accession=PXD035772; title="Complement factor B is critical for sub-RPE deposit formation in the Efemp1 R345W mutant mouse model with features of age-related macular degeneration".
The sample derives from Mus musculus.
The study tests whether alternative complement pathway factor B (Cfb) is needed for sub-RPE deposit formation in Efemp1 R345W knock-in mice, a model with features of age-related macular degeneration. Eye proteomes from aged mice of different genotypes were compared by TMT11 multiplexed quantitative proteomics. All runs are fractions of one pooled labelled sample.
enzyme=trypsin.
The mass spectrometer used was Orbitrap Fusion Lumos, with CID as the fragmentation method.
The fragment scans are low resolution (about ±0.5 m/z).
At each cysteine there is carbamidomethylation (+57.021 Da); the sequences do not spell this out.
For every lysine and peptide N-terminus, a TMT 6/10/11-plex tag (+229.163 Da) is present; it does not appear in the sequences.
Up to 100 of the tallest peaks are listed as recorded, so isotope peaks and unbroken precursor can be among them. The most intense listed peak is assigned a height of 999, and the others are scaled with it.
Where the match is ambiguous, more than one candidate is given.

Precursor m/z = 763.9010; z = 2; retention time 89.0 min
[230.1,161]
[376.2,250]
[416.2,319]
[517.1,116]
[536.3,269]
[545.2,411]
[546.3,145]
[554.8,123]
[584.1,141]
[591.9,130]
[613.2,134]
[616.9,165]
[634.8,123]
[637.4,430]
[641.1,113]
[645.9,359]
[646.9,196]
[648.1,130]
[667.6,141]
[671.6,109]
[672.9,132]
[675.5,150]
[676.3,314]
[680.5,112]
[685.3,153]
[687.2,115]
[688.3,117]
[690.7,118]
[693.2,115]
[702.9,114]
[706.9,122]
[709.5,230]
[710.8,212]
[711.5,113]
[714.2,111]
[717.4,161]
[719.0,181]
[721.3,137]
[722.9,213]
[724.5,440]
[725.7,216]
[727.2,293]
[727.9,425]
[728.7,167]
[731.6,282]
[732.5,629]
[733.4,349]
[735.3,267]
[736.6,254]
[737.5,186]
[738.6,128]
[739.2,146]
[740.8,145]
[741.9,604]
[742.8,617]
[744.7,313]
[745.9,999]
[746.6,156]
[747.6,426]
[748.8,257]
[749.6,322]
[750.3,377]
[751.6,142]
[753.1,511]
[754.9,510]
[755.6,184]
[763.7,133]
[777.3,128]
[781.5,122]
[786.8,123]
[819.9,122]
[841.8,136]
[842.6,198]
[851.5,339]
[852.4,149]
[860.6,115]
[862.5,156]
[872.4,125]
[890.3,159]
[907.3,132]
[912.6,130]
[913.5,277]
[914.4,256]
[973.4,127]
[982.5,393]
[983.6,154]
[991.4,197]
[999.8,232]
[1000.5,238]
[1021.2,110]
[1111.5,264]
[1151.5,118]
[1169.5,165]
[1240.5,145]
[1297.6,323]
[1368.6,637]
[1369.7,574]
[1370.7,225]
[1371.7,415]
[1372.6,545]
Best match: GEEMTLTCK
Match probability: 99%
Modifications: only the fixed ones | Calculated mass: 1525.7886 Da | Precursor mass error: -0.8 ppm | Intensity explained: 22% | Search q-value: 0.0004 | Source protein: Neural cell adhesion molecule 2 (Ncam2, O35136) | Location: 225-233 | Residues whose order the peaks leave open: none
Assignments: 754.9 is precursor-H2O++; 637.4 is y3+; 545.2 is b3+; 982.5 is y6+; 750.3 is y4+; 851.5 is y5+; 416.2 is b2+; 676.3 is b4+; 536.3 is y2+; 1111.5 is y7+; 376.2 is y1+; 991.4 is b7+; 983.6 is y6+ isotope; 852.4 is y5+ isotope; 1240.5 is y8+; 546.3 is b3+ isotope; 777.3 is b5+; 973.4 is b7-H2O+; 872.4 is b6-H2O+; 1151.5 is b8+